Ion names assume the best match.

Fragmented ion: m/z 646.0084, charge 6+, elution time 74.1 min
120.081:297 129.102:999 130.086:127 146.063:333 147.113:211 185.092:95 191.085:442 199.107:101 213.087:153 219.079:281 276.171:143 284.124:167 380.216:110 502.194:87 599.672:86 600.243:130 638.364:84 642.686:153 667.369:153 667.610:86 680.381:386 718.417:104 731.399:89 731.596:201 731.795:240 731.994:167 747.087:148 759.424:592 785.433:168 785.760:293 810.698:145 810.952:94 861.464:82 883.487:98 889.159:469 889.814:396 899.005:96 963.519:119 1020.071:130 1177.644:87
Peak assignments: 120.081 = imm. F | 129.102 = y(1)-H2O | 130.086 = y(1)-NH3 | 147.113 = y(1) | 185.092 = int(SP) | 191.085 = a(2) | 199.107 = int(PT) | 213.087 = int(PD) | 219.079 = b(2) | 276.171 = int(FK) | 284.124 = int(PDA) | 380.216 = y(7)^2 | 502.194 = b(5) | 599.672 = y(15)^3 | 600.243 = int(PDAMNA) | 638.364 = y(11)^2 | 642.686 = y(16)^3 | 680.381 = y(17)^3 | 747.087 = y(19)^3 | 759.424 = y(7) | 785.433 = y(20)^3 | 785.760 = y(20)^3 iso1 | 889.159 = y(23)^3 | 899.005 = y(15)^2 | 963.519 = y(16)^2 | 1020.071 = y(17)^2 | 1177.644 = y(20)^2
Proposed sequence: MSPDAMNALFKPTIDSIIEHLRDLFQKPEVSTVK (0.90)
Chemical formula: C173H280N44O52S2 | Matched intensity: 74% | Measured neutral mass: 3870.007 Da | Order not shown by the fragments: M1-S2, P3-A5, M6-K11, P12-I14, S16-I17, H20-D23, L24-K27, P28-V33

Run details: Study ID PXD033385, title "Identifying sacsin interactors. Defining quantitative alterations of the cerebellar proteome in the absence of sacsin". Species in the dataset: Homo sapiens and Mus musculus. Protease for the digest: trypsin. Fragmentation used: HCD.